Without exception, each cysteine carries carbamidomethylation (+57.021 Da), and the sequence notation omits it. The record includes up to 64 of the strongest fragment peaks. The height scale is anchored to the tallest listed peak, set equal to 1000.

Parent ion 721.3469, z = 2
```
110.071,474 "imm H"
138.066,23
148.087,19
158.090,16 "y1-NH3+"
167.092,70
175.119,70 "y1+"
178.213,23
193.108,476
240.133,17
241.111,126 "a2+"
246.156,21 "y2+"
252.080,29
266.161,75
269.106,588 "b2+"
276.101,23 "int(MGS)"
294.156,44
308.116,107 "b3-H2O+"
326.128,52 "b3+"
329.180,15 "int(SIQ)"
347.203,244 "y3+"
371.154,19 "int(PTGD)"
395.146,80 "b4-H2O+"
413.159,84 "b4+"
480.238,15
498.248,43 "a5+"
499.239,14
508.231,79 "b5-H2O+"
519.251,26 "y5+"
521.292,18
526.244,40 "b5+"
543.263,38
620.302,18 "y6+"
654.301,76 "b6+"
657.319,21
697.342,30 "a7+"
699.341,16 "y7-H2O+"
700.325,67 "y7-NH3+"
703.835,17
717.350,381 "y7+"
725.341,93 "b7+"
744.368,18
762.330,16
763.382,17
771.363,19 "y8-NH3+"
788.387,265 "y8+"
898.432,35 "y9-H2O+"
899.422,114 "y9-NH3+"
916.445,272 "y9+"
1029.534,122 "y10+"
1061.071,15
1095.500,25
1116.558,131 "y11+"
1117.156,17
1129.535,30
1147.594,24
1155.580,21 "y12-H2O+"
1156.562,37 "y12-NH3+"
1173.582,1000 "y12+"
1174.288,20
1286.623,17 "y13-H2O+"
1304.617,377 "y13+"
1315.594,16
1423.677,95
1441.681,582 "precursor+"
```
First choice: HMGSIQAPTGDTAR, probability 0.99
Modified residues: none | Calculated mass: 1440.6780 Da | Precursor mass error: +0.9 ppm | Cleavages seen: 12 of 13 | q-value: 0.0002 | Neutral mass: 1440.679 Da

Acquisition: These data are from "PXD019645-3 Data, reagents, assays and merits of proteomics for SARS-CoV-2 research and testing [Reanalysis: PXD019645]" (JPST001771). Experimental condition: material: cells. Proteolytic enzyme: trypsin. The measurements were made on Orbitrap Fusion Lumos.